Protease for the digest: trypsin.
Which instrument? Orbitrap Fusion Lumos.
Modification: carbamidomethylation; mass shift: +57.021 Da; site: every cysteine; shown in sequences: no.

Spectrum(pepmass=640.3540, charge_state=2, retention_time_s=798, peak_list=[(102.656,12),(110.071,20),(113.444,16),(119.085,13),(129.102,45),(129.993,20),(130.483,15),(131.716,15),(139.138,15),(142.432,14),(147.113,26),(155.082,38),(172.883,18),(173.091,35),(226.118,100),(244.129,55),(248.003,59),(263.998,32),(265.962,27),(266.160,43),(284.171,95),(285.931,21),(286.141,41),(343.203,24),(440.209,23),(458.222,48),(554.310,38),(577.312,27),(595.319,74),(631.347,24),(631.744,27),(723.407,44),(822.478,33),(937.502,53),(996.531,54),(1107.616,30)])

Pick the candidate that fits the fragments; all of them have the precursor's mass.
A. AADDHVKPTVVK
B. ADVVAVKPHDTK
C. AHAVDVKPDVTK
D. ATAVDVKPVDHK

Answer: D (ATAVDVKPVDHK). The b and y ions that match come to 1 for A, 2 for B, 1 for C and 13 for D.

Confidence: confident, 99%
Peak assignments: 110.071: immonium H | 129.102: y1-H2O | 147.113: y1 | 155.082: b2-H2O | 173.091: b2 | 226.118: b3-H2O | 244.129: b3 | 266.160: y2-H2O | 284.171: y2 | 286.141: AVD internal | 343.203: b4 | 440.209: b5-H2O | 458.222: b5 | 554.310: y10²⁺ | 577.312: y5-H2O | 595.319: y5 | 631.347: precursor-H2O²⁺ | 723.407: y6 | 822.478: y7 | 937.502: y8 | 996.531: b10 | 1107.616: y10